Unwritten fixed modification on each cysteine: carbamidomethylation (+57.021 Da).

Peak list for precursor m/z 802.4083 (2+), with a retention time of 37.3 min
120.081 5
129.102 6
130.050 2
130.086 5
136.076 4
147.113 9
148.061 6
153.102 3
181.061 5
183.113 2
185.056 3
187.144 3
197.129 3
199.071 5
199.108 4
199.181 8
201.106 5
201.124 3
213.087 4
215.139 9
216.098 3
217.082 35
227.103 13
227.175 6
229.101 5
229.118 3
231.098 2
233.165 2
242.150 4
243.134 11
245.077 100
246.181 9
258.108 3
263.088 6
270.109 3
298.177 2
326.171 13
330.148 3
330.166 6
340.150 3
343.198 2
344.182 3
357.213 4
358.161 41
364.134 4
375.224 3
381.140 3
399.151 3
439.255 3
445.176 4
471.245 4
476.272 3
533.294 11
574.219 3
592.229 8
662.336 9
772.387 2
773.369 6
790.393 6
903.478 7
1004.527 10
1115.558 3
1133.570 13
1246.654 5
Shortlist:
1) DELLETLQEGTEVK, 99%
Monoisotopic mass: 1602.7988 Da; Cleavages seen: 12 of 13; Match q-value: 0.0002; Residues whose order the peaks leave open: D1-E2
Ion assignments:
y1-H2O	129.102
y1-NH3	130.086
y1	147.113
int. TL-CO	187.144
int. TL-H2O	197.129
int. LL-CO	199.181
int. EV-CO	201.124
int. ET-H2O	213.087
int. TL	215.139
a2	217.082
int. LL	227.175
int. EV	229.118
int. ET	231.098
int. LQ	242.150
int. EL	243.134
b2	245.077
y2	246.181
int. QE	258.108
int. LET-H2O	326.171
a3	330.166
b3-H2O	340.150
int. TLQ	343.198
int. LET	344.182
y3-H2O	357.213
b3	358.161
y3	375.224
b4	471.245
y4	476.272
y5	533.294
y6	662.336
y7-H2O	772.387
y7-NH3	773.369
y7	790.393
y8	903.478
y9	1004.527
y10-H2O	1115.558
y10	1133.570
y11	1246.654

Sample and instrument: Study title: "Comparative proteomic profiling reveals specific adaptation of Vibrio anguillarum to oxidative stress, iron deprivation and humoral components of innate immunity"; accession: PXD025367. The sample derives from Vibrio anguillarum. Proteins were cut into peptides with trypsin. The spectra come from Q Exactive, and fragmentation was by HCD.